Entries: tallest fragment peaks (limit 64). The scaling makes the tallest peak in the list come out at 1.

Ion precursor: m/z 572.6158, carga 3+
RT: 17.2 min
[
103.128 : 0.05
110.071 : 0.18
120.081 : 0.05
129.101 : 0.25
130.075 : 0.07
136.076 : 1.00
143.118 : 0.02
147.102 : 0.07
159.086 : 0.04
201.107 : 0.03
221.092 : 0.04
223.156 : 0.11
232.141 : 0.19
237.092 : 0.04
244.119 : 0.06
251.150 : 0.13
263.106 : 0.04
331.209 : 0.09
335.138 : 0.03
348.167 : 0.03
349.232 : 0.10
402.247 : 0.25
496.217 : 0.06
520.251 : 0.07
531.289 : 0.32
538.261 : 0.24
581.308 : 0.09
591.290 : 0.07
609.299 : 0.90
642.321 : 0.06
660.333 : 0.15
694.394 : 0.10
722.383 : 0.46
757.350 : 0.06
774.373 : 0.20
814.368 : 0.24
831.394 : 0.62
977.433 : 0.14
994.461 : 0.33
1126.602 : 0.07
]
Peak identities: 232.141 (y2), 331.209 (y3), 402.247 (y4), 531.289 (y5), 660.333 (y6), 774.373 (y7), 831.394 (y8), 994.461 (y9), 251.150 (b2), 538.261 (b5), 609.299 (b6), 722.383 (b7), 642.321 (y6-H2O), 757.350 (y7-NH3), 814.368 (y8-NH3), 977.433 (y9-NH3), 348.167 (b3-H2O), 520.251 (b5-H2O), 591.290 (b6-H2O), 223.156 (a2), 581.308 (a6), 221.092 (internal-YG), 335.138 (internal-YGN), 110.071 (immonium H), 136.076 (immonium Y)
Candidate peptides:
1. HIDTAAIYGNEEAVGR, probability 0.99
PTMs: none
Elemental formula: C73H114N22O26
Theoretical neutral mass: 1714.8275 Da
Explained intensity: 85%
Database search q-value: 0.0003
Neutral mass: 1714.826 Da

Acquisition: The protein sample was treated with trypsin for digestion.